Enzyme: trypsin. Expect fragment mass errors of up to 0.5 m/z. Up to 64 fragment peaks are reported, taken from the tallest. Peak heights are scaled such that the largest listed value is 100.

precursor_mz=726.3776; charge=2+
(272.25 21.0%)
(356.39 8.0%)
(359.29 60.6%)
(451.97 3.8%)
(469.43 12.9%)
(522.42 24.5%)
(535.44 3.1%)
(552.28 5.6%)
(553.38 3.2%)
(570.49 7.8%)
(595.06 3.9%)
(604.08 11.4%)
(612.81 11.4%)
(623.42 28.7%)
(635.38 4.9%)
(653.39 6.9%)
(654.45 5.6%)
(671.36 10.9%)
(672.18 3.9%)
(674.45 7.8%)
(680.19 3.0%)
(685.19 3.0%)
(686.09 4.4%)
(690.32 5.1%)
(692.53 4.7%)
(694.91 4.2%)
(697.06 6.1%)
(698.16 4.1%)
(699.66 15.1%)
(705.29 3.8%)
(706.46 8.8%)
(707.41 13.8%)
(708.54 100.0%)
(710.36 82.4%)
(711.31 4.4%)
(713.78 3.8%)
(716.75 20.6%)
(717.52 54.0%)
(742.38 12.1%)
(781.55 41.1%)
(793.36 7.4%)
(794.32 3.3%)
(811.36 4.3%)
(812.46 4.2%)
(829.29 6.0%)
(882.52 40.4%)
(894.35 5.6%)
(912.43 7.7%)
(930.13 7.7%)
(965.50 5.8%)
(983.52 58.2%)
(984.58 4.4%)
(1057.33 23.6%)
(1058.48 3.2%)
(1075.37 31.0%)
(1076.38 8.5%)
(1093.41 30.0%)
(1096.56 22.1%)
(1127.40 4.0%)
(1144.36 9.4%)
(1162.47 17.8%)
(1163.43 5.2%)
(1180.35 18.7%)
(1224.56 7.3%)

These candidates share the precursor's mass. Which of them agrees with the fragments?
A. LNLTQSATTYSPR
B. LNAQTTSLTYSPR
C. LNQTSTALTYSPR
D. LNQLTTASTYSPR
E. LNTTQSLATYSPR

Option D, LNQLTTASTYSPR.

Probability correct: 99%
Interpreted peaks:
- y2, 272.25
- b3, 356.39
- y3, 359.29
- b4, 469.43
- y4, 522.42
- b5-H2O, 552.28
- b5, 570.49
- y11-H2O^2+, 604.08
- y11^2+, 612.81
- y5, 623.42
- b6-H2O, 653.39
- b6, 671.36
- b6 M+1, 672.18
- y6-H2O, 692.53
- y6, 710.36
- y6 M+1, 711.31
- prec-H2O^2+, 717.52
- b7, 742.38
- y7, 781.55
- b8-H2O, 811.36
- y8, 882.52
- b9-H2O, 912.43
- y9-H2O, 965.50
- y9, 983.52
- y9 M+1, 984.58
- b10, 1093.41
- y10, 1096.56
- b11-H2O, 1162.47
- b11-H2O M+1, 1163.43
- y11, 1224.56